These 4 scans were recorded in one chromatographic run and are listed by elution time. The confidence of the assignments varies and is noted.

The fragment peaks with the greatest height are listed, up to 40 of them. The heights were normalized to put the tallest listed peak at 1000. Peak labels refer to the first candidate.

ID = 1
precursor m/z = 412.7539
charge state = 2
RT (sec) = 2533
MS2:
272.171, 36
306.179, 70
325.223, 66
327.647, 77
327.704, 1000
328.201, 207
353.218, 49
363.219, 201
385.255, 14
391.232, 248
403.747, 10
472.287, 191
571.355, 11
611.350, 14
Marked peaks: 272.171 is y2 | 385.255 is y3 | 403.747 is parent-H2O^2
Suggested sequence: LTPAGLPR
How sure: 0.45
Runners-up: ITPAGIPR - 0.45
These differ only by I and L, which have the same mass.
Observed mass: 823.493 Da

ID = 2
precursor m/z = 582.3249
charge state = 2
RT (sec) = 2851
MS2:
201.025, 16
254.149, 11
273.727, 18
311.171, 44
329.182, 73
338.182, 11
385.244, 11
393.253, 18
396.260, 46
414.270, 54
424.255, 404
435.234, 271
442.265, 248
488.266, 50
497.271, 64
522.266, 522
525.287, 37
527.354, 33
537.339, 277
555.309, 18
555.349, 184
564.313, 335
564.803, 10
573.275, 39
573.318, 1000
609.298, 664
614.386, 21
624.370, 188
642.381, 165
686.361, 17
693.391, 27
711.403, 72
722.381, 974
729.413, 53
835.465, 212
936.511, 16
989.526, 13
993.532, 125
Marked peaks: 338.182 is y2 | 435.234 is y3 | 522.266 is y4 | 609.298 is y5 | 722.381 is y6 | 835.465 is y7 | 936.511 is y8 | 993.532 is y9 | 497.271 is y9^2 | 329.182 is b4 | 442.265 is b5 | 555.349 is b6 | 642.381 is b7 | 729.413 is b8 | 989.526 is b10 | 488.266 is y9-H2O^2 | 311.171 is b4-H2O | 424.255 is b5-H2O | 537.339 is b6-H2O | 624.370 is b7-H2O | 711.403 is b8-H2O | 414.270 is a5 | 527.354 is a6 | 614.386 is a7 | 573.318 is parent-H2O^2 | 385.244 is internal IGTI
Suggested sequence: GIGTIISSPYR
How sure: 0.99
Mods: none
Share of listed intensity explained: 91%
Bonds covered: 9 of 10
Observed mass: 1162.635 Da

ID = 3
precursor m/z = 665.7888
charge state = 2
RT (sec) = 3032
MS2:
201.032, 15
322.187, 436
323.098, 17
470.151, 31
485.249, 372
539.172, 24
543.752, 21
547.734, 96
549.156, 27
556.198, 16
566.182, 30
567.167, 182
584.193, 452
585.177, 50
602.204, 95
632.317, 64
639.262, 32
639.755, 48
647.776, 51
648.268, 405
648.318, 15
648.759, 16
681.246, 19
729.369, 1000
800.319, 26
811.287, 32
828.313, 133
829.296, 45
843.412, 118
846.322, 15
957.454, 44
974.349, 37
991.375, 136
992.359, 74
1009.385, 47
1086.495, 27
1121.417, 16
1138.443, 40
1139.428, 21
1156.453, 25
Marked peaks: 322.187 is y2 | 485.249 is y3 | 632.317 is y4 | 729.369 is y5 | 843.412 is y6 | 957.454 is y7 | 1086.495 is y8 | 543.752 is y8^2 | 602.204 is b5 | 846.322 is b7 | 1009.385 is b8 | 1156.453 is b9 | 470.151 is b4-H2O | 584.193 is b5-H2O | 585.177 is b5-NH3 | 681.246 is b6-H2O | 828.313 is b7-H2O | 829.296 is b7-NH3 | 991.375 is b8-H2O | 992.359 is b8-NH3 | 1138.443 is b9-H2O | 1139.428 is b9-NH3
Suggested sequence: EDENNPFYFR
How sure: 0.99
Mods: none
Share of listed intensity explained: 75%
Bonds covered: 8 of 9
Observed mass: 1329.563 Da

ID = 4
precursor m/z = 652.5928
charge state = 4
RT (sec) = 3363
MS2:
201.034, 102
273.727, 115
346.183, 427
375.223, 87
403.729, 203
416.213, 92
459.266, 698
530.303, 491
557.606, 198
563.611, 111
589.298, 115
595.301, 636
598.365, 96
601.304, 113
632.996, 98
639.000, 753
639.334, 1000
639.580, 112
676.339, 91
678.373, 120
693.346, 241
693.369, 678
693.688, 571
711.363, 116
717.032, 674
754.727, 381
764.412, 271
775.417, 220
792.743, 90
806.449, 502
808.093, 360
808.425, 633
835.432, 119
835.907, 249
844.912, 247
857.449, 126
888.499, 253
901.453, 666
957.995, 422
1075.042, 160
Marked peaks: 346.183 is y3 | 459.266 is y4 | 530.303 is y5 | 693.369 is y6 | 806.449 is y7 | 403.729 is y7^2 | 844.912 is b15^2 | 563.611 is b15^3 | 901.453 is b16^2 | 601.304 is b16^3 | 957.995 is b17^2 | 639.000 is b17^3 | 1075.042 is b19^2 | 717.032 is b19^3 | 754.727 is b20^3 | 792.743 is b21^3 | 676.339 is y6-NH3 | 835.907 is b15-H2O^2 | 639.334 is b17^3 iso1
Suggested sequence: KNAMFVPHYTLNANSIIYALNGR
How sure: 0.90
Mods: none
Share of listed intensity explained: 63%
Bonds covered: 7 of 22
Observed mass: 2606.342 Da

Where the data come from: The proteins underwent trypsin digestion. Instrument used: LTQ Orbitrap. Fragmentation used: CID.